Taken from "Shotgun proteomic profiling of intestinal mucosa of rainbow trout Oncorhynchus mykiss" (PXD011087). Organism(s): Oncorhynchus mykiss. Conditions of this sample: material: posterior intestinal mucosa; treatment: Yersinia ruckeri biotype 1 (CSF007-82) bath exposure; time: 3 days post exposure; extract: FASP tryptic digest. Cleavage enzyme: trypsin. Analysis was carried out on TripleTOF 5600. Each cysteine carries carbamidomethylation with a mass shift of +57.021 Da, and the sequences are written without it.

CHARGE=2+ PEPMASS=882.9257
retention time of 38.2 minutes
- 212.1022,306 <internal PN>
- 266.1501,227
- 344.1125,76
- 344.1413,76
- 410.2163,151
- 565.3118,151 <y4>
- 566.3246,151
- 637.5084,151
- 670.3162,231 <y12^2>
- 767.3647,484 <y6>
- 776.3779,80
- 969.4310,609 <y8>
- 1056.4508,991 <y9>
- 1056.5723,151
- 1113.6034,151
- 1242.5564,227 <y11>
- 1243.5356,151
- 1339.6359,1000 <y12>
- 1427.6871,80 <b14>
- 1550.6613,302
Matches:
1) LTPNPSVSSDSDVQYR (90%)
Mass error: +2.4 ppm
Intensity explained: 71%
Bonds covered: 7 of 15
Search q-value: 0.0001